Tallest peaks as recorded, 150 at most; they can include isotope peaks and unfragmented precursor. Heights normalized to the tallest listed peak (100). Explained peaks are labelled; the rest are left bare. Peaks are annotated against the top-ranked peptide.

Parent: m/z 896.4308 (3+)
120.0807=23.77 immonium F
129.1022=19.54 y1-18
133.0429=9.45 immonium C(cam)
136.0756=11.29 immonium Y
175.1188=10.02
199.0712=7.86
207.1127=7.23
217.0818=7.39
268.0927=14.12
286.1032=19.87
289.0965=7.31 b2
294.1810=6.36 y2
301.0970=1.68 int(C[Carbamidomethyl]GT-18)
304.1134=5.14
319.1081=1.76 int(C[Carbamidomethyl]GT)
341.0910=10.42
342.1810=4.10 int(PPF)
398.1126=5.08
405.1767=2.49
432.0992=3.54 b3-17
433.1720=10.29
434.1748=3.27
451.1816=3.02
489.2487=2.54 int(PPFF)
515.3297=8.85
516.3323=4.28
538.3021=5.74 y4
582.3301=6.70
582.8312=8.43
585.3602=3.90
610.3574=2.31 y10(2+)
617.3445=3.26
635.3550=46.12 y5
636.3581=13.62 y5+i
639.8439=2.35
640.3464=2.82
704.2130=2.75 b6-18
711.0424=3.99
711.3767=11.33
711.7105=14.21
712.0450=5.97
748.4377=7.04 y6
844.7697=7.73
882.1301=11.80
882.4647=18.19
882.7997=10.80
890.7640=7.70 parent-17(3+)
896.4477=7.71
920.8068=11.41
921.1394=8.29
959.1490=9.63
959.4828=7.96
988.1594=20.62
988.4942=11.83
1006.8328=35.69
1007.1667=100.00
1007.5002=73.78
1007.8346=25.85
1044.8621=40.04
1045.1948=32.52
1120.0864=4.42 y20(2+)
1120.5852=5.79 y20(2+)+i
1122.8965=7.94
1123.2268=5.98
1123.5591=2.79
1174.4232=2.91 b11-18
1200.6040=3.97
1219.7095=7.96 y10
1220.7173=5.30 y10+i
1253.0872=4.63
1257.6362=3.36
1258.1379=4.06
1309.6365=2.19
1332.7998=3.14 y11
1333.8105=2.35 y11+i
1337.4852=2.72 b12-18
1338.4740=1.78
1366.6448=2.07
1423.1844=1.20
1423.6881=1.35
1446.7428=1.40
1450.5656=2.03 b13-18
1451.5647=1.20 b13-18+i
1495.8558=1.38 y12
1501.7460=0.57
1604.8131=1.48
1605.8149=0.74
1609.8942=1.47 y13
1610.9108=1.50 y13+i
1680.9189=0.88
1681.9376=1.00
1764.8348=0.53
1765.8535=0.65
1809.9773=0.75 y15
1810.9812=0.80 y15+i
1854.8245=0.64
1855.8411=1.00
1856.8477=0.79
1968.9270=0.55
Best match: QC[Carbamidomethyl]C[Carbamidomethyl]GTDGVEANYIKTEILPPFFK - highly likely
Chemical formula: C120H183N29O37S2
Theoretical neutral mass: 2686.2771 Da
Explained intensity: 25%

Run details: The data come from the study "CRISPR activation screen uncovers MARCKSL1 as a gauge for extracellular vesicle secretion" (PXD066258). The sample was sourced from Homo sapiens. Digestion protease: trypsin. Frag. method: HCD.